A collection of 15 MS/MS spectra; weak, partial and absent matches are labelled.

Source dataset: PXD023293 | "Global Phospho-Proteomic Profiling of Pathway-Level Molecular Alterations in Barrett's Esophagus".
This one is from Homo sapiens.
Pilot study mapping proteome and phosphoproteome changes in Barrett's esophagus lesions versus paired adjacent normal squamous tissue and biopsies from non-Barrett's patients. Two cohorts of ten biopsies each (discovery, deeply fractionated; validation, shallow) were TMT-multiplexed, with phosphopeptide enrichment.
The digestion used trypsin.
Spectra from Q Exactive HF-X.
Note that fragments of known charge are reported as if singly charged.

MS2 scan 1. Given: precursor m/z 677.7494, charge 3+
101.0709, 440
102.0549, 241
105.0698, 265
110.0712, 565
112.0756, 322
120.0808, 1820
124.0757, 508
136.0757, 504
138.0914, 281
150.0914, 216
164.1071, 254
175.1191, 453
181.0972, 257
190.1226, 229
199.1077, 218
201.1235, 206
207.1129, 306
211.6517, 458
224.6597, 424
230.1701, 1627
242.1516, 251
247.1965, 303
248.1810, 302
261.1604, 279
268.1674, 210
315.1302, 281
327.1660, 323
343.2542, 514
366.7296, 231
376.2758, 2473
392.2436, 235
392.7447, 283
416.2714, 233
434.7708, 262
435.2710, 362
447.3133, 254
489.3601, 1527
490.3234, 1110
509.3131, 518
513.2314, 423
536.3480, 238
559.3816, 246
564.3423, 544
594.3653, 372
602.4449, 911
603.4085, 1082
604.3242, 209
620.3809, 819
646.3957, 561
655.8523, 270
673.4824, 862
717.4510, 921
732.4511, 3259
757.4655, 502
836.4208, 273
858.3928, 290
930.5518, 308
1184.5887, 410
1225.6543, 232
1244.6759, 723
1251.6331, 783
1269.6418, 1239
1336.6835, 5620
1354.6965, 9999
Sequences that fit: not identified

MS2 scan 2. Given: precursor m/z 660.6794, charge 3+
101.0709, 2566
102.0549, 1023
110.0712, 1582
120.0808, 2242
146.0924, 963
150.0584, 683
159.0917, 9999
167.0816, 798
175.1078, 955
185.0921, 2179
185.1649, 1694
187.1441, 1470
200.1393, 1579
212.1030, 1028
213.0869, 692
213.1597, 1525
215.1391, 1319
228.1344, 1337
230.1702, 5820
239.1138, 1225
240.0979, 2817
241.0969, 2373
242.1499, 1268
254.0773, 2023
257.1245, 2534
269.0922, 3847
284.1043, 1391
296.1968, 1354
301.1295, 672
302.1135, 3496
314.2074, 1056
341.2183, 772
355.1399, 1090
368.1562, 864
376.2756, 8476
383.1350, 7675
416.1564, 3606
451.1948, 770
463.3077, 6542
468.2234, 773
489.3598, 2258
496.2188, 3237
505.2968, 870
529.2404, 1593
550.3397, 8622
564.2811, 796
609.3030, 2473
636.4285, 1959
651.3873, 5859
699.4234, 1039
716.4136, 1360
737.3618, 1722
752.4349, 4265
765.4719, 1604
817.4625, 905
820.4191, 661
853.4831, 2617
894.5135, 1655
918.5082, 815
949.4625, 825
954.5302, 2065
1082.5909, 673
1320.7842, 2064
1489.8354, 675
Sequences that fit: unknown

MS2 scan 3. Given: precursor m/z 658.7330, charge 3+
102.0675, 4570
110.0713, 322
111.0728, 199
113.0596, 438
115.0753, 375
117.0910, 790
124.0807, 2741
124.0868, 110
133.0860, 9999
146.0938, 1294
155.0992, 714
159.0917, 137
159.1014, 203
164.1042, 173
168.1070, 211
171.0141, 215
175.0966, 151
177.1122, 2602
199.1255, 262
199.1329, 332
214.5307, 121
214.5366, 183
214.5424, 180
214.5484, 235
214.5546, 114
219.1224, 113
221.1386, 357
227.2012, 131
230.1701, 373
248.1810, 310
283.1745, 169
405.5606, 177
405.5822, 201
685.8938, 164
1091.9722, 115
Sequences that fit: no reliable match

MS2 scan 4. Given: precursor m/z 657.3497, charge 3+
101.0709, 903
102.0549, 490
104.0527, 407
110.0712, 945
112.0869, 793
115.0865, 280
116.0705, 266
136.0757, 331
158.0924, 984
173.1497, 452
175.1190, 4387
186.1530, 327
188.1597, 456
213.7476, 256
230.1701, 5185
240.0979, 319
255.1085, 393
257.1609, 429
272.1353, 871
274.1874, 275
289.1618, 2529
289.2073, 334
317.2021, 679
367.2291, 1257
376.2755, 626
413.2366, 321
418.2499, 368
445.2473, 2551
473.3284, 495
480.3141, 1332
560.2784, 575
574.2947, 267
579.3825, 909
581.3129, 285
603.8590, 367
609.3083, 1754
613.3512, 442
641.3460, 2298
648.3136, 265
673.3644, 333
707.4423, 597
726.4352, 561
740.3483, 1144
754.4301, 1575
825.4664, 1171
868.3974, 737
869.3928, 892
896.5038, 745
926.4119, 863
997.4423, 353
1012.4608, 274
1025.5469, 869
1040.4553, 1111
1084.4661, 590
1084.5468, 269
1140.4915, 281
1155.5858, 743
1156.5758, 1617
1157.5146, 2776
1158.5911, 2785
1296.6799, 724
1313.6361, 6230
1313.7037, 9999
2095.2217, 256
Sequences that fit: no peptide assigned

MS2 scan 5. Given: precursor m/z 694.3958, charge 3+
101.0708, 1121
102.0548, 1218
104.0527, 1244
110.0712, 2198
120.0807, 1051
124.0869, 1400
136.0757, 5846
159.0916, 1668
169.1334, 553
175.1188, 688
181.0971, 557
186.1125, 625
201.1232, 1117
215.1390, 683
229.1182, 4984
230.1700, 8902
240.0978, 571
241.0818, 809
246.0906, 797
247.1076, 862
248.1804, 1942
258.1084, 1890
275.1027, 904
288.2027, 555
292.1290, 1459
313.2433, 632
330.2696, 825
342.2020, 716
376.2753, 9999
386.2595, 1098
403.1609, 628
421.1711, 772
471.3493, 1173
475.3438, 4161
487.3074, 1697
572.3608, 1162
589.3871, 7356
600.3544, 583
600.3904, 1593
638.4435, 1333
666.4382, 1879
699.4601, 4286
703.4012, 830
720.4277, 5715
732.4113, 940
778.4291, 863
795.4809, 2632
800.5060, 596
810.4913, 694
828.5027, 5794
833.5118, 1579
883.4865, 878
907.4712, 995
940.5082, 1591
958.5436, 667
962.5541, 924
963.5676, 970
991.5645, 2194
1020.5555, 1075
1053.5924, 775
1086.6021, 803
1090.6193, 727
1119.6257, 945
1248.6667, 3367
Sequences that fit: no reliable match

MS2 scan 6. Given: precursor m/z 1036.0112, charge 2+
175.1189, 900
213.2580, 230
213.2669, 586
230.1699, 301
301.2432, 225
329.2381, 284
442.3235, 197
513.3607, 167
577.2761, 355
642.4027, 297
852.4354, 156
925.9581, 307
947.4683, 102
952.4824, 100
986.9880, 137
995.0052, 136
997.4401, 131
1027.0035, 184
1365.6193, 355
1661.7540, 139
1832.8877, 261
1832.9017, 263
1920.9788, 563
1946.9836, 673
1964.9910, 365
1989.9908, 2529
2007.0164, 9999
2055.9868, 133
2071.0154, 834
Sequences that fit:
1) [+229.1629]-VLAEM[+15.9949]REQYEAMAER (90%)
PTMs: a TMT 6/10/11-plex tag on the N-terminus and oxidation on M5; Bonds covered: 7 of 14
Fragment matches: 175.1189 y1, 230.1699 cleaved tag, 301.2432 a1, 329.2381 b1, 442.3235 b2, 513.3607 b3, 577.2761 y5, 642.4027 b4, 997.4401 y8, 1027.0035 precursor-H2O 2+, 1365.6193 y11-CH4SO, 1832.9017 b14-CH4SO, 2071.0154 precursor

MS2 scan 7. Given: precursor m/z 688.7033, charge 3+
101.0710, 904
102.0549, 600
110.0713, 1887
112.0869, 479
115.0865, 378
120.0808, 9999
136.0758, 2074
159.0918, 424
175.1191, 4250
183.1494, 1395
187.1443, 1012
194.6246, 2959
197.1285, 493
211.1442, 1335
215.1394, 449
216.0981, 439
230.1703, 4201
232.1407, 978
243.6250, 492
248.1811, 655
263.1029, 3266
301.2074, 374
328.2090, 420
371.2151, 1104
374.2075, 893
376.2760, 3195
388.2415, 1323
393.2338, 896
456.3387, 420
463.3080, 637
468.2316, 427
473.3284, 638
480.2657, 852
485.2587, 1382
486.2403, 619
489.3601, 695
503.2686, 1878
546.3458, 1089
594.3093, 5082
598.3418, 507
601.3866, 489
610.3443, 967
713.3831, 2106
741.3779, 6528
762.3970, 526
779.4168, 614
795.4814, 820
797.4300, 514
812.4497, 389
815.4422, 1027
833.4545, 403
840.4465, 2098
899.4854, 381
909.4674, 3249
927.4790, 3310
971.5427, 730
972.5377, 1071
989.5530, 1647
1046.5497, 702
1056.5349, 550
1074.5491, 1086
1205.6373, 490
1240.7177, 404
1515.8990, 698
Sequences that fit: unidentified

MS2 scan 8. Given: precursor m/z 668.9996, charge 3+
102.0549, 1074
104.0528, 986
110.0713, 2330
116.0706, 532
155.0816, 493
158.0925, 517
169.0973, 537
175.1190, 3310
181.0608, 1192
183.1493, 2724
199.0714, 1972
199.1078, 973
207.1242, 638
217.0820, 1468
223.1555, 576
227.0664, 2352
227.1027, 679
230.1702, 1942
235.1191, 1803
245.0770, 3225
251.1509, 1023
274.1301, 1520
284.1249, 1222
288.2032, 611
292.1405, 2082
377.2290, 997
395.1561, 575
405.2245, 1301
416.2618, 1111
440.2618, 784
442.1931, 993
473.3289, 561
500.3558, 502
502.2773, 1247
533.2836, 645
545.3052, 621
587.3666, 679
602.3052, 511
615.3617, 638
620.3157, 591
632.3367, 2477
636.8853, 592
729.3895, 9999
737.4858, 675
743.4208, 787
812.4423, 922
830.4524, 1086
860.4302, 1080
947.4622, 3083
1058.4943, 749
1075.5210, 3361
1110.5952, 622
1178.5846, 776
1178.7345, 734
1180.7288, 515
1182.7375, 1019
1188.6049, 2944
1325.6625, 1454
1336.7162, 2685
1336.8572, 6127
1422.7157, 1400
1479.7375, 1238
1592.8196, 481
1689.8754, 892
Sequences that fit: not identified

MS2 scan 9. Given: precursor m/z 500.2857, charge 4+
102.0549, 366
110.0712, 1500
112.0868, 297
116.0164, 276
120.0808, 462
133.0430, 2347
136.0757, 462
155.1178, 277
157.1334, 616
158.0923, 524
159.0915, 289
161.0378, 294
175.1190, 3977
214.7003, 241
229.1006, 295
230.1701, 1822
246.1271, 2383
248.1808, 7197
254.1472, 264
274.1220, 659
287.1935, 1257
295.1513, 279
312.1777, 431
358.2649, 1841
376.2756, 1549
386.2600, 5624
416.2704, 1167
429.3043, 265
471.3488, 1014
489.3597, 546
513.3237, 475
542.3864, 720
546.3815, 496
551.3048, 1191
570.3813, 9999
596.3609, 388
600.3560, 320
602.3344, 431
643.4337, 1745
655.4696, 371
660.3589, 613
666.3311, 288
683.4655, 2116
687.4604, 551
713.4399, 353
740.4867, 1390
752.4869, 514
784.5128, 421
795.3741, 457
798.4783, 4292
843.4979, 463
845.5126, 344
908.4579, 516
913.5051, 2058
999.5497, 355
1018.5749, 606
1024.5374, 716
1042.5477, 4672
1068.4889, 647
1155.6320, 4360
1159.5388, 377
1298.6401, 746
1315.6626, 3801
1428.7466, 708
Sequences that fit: not identified

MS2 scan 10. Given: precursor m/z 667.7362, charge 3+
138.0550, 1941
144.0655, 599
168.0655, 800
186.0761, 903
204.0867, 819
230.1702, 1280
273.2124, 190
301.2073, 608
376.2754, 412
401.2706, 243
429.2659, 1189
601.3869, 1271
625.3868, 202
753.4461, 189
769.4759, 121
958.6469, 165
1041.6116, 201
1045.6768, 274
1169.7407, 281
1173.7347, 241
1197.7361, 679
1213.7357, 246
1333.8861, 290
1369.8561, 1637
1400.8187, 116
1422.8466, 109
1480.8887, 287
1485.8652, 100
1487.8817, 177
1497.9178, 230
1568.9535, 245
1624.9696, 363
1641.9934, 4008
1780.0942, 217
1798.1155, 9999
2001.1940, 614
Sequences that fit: no confident match

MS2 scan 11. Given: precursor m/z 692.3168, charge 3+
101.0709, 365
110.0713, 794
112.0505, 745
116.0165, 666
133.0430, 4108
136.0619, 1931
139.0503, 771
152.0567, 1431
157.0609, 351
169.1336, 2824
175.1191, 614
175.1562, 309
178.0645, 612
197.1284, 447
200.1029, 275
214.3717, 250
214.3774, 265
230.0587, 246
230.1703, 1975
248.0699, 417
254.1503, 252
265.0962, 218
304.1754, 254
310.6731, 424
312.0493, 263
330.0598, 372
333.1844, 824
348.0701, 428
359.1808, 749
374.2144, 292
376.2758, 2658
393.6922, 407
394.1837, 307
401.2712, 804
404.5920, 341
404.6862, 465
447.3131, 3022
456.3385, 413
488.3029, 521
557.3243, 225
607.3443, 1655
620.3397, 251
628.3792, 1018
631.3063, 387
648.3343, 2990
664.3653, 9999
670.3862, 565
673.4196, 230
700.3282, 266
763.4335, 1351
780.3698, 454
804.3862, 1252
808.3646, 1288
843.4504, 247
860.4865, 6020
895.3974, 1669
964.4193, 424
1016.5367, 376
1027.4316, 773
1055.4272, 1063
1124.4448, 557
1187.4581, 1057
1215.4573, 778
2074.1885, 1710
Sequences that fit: no peptide assigned

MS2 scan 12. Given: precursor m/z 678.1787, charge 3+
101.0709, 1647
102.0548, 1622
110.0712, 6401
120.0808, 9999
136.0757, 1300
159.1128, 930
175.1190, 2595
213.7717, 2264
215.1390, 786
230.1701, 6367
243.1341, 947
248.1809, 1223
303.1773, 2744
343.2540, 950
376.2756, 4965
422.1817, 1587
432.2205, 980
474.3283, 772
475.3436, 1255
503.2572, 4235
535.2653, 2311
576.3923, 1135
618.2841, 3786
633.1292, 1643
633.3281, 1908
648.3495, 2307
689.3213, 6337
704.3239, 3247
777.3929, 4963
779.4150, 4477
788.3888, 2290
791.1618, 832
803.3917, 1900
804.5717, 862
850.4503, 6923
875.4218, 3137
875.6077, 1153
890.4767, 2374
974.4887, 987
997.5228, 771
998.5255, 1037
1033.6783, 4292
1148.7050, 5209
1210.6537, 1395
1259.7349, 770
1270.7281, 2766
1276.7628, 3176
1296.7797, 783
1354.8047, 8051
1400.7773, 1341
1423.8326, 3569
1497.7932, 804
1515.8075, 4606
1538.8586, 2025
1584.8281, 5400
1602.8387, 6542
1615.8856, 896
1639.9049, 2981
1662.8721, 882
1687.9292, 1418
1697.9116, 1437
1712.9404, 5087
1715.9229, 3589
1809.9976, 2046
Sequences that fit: not identified

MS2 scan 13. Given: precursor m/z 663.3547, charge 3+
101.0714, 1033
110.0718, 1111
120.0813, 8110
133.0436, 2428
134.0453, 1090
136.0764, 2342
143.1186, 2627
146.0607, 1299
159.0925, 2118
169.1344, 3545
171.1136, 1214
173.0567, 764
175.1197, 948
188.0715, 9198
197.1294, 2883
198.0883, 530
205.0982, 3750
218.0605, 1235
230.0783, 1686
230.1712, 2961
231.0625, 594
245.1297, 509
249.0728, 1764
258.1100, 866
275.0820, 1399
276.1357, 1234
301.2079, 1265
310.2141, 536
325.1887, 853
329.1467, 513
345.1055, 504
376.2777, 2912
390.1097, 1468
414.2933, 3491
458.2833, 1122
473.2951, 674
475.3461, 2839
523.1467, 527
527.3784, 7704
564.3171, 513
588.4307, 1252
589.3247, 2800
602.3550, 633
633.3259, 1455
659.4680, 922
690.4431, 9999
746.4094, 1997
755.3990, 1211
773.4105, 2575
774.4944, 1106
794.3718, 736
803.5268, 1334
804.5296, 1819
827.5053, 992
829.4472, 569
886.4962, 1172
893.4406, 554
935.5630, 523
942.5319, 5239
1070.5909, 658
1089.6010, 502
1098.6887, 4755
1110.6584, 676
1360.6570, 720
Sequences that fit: unknown

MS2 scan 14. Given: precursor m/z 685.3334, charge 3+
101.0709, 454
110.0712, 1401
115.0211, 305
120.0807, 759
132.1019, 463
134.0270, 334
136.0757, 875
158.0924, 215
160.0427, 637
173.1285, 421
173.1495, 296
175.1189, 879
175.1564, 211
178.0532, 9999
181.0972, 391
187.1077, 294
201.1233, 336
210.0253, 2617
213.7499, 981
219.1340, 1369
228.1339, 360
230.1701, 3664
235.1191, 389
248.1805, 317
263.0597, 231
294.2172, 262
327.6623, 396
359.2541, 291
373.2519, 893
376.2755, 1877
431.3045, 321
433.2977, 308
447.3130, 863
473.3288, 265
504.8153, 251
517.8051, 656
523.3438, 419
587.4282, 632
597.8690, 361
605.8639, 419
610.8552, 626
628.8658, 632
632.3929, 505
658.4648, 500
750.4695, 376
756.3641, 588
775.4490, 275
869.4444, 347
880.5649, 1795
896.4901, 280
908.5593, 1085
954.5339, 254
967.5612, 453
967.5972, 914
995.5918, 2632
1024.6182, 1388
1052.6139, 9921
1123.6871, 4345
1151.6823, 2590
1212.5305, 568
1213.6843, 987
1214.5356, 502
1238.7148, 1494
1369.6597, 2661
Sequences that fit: unassigned

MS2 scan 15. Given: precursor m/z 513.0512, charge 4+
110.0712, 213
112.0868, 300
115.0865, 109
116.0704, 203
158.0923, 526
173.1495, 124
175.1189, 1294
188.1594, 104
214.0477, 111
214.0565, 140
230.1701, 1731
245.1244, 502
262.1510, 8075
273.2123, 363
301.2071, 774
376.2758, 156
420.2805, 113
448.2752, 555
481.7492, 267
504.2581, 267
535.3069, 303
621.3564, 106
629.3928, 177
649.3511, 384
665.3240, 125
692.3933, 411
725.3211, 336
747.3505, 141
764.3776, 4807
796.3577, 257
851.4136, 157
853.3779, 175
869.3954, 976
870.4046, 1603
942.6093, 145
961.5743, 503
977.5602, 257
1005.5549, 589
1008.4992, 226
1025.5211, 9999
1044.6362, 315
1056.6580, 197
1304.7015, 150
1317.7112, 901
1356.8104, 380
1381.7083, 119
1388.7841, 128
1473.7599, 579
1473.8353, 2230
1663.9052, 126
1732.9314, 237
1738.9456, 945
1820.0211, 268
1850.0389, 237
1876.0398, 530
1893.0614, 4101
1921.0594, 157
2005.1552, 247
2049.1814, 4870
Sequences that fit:
1) [+229.1629]-GC[+57.0215]SNK[+229.1629]PTTVNK[+229.1629]R (60%)
Fragment matches: 112.0868 Imm-R-NH3, 158.0923 y1-NH3, 175.1189 y1, 230.1701 cleaved tag, 629.3928 y3-NH3, 977.5602 a5, 1005.5549 b5, 1044.6362 y7, 1304.7015 b8, 2049.1814 precursor